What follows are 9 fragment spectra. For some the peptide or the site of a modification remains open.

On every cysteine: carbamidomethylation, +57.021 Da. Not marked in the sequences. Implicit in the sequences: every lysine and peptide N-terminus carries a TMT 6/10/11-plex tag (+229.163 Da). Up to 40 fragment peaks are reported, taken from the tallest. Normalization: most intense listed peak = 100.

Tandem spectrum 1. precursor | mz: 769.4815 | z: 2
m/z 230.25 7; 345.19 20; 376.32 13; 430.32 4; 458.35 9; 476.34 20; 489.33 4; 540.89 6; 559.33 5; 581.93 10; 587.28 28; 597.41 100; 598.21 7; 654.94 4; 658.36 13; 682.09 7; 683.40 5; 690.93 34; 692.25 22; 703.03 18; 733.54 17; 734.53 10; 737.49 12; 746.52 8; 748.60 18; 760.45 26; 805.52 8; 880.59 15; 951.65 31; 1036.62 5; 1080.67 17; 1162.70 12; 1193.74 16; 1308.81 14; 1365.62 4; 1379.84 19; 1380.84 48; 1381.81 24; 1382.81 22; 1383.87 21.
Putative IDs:
1. DIEAFKK (prob. 99%)
Modified residues: only the fixed ones
Theoretical neutral mass: 1536.9484 Da
Precursor error: +0.0 ppm
Backbone bonds with an ion: 6 of 6
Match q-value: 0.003
Protein's organism: Escherichia coli
Residues the ladder does not order: none
Peak identities:
* 345.19 = b1
* 376.32 = y1
* 430.32 = a2
* 458.35 = b2
* 476.34 = y4^2
* 540.89 = y5^2
* 559.33 = a3
* 581.93 = b6^2
* 587.28 = b3
* 597.41 = y6^2
* 658.36 = b4
* 733.54 = y2
* 734.53 = y2 13C
* 760.45 = precursor-18^2
* 805.52 = b5
* 880.59 = y3
* 951.65 = y4
* 1080.67 = y5
* 1162.70 = b6
* 1193.74 = y6

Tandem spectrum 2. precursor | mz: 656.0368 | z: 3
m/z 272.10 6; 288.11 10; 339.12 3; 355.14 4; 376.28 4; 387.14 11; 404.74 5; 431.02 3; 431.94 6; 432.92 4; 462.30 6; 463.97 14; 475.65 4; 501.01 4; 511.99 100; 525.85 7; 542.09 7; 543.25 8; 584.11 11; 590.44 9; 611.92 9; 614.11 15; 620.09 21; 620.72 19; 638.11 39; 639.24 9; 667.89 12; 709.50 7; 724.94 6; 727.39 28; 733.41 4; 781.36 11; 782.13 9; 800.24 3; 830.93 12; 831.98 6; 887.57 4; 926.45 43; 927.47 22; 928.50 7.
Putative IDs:
1. AELAIPQLTWLNDPR (prob. 80%)
Peak identities:
* 272.10 = y2
* 387.14 = y3
* 543.25 = b3
* 584.11 = b9^2
* 614.11 = y5
* 620.09 = y10^2
* 667.89 = b10-18^2 or y11-18^2
* 727.39 = b5
* 733.41 = b11^2
* 781.36 = b12-18^2
* 800.24 = y6
* 887.57 = b14-18^2

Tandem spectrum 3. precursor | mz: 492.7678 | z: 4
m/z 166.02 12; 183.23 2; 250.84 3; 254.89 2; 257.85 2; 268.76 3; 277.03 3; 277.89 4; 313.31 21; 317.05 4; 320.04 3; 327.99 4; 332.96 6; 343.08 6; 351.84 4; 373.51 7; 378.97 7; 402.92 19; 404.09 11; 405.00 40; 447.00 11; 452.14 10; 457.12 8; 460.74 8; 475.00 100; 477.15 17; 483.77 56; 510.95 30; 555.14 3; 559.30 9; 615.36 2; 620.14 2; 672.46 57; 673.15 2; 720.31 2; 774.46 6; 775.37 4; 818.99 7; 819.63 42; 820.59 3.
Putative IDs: not identified

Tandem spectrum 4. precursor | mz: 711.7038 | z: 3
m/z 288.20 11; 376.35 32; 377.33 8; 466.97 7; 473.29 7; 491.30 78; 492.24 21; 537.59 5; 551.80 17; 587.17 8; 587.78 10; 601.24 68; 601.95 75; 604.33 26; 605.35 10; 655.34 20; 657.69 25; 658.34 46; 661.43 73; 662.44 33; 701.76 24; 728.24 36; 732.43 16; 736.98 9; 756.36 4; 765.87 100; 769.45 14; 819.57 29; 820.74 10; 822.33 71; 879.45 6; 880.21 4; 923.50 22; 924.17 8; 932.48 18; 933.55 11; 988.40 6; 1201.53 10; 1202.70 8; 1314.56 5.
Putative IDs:
1. YSTEM(ox)MNVISAGLDK (prob. 55%)
2. YSTEMM(ox)NVISAGLDK (prob. 45%)
The peaks do not settle the modification site.
Protein's organism: Escherichia coli
Peak identities for the first candidate:
* 376.35 = y1
* 377.33 = y1 13C
* 466.97 = y7^2
* 473.29 = y2-18
* 491.30 = y2
* 492.24 = y2 13C
* 551.80 = b7^2
* 601.24 = b8^2
* 604.33 = y3
* 605.35 = y3 13C
* 657.69 = b9^2
* 661.43 = y4
* 662.44 = y4 13C
* 701.76 = b10^2
* 732.43 = y5
* 736.98 = b11^2
* 756.36 = b12-18^2
* 819.57 = y6
* 820.74 = y6 13C
* 822.33 = b13^2
* 879.45 = b14^2
* 932.48 = y7
* 933.55 = y7 13C
* 988.40 = b6
* 1201.53 = b8
* 1202.70 = b8 13C
* 1314.56 = b9

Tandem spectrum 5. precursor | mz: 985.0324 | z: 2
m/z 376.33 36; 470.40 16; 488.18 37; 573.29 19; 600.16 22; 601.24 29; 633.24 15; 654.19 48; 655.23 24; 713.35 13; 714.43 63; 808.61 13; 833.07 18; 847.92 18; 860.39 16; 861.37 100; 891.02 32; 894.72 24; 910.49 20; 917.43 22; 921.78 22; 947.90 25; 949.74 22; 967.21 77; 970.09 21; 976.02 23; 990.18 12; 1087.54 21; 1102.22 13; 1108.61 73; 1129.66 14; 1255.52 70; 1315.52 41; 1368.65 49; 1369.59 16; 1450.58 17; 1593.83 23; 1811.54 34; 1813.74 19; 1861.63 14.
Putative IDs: no reliable match

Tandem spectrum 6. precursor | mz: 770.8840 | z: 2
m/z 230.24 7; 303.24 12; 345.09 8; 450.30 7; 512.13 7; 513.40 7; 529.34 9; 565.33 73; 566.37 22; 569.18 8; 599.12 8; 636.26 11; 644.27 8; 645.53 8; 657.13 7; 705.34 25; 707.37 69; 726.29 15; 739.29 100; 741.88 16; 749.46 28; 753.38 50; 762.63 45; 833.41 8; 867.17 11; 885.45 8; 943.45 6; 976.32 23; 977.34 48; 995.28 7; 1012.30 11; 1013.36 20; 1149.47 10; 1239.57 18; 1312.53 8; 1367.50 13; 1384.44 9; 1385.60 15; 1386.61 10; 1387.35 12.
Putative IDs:
1. YGDAFTQPEQR (prob. 75%)
Peak identities:
* 303.24 = y2
* 450.30 = b2
* 512.13 = y4-17
* 529.34 = y4
* 565.33 = b3
* 566.37 = b3 13C
* 636.26 = b4
* 657.13 = y5
* 976.32 = y8
* 995.28 = b7-17
* 1012.30 = b7

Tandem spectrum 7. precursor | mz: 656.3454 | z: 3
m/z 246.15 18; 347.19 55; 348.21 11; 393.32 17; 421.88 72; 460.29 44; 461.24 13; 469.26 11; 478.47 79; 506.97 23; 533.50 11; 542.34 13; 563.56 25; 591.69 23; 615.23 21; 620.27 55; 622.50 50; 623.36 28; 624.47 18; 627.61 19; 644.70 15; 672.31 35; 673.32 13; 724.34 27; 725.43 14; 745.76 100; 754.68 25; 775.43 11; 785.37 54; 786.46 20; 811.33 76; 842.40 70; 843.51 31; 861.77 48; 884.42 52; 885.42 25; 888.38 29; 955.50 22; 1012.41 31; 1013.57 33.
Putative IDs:
1. ENAAGLGLQCTYLTAR (prob. 99%)
Modified residues: only the fixed ones
Theoretical neutral mass: 1966.0145 Da
Precursor error: -0.1 ppm
Backbone bonds with an ion: 11 of 15
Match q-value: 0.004
Protein's organism: Escherichia coli
Residues the ladder does not order: E1-A4, A15-R16
Peak identities:
* 246.15 = y2
* 347.19 = y3
* 393.32 = b6^2
* 460.29 = y4
* 461.24 = y4 13C
* 469.26 = b8-18^2
* 478.47 = b8^2
* 506.97 = y8^2
* 533.50 = b9-18^2
* 542.34 = b9^2
* 563.56 = y9^2
* 591.69 = y10^2
* 615.23 = b4
* 622.50 = b10^2
* 623.36 = y5
* 672.31 = b5
* 673.32 = b5 13C
* 724.34 = y6
* 725.43 = y6 13C
* 754.68 = b12^2
* 785.37 = b6
* 786.46 = b6 13C
* 811.33 = b13^2
* 842.40 = b7
* 843.51 = b7 13C
* 861.77 = b14^2
* 884.42 = y7
* 885.42 = y7 13C
* 955.50 = b8
* 1012.41 = y8

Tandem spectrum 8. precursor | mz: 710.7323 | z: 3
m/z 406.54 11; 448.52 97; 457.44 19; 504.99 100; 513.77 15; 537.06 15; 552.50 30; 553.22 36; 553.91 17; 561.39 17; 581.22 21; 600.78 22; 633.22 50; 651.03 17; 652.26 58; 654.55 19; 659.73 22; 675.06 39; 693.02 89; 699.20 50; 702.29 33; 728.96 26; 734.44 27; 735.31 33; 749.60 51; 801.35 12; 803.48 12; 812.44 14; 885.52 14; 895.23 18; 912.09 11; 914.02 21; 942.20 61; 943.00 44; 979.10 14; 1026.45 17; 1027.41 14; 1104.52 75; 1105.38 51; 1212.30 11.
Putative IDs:
1. SATPILTLPCLTPDVFR (prob. 90%)
Modified residues: only the fixed ones
Theoretical neutral mass: 2129.1758 Da
Precursor error: -0.3 ppm
Backbone bonds with an ion: 5 of 16
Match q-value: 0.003
Protein's organism: Escherichia coli
Residues the ladder does not order: S1-L6, P9-L11, P13-R17
Peak identities:
* 457.44 = b7^2
* 513.77 = b8^2
* 553.22 = y9^2 or b9-18^2
* 633.22 = y5
* 651.03 = y11-18^2
* 659.73 = y11^2
* 699.20 = b11^2
* 734.44 = y6
* 749.60 = b12^2
* 812.44 = b6
* 885.52 = a7
* 1026.45 = b8
* 1027.41 = b8 13C
* 1104.52 = y9
* 1105.38 = y9 13C

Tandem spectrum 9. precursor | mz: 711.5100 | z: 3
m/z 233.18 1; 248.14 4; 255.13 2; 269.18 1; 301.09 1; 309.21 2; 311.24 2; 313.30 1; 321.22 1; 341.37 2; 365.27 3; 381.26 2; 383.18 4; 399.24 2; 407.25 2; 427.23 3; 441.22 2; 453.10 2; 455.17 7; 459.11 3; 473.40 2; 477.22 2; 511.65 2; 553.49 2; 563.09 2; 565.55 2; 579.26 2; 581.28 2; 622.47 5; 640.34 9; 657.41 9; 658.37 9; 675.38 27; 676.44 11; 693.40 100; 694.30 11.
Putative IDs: unidentified

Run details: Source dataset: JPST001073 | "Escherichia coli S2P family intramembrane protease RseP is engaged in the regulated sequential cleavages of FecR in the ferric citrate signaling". The origin of the sample is Escherichia coli. The study searched for new substrates and physiological roles of the E. coli intramembrane protease RseP. Membrane fractions from a ΔrseA ΔrseP strain expressing wild-type RseP or the proteolytically inactive RseP(E23Q) (three biological replicates each) were compared by TMT 6-plex quantitative proteomics. Protein cleavage by trypsin. The fragment scans are low resolution (about ±0.5 m/z).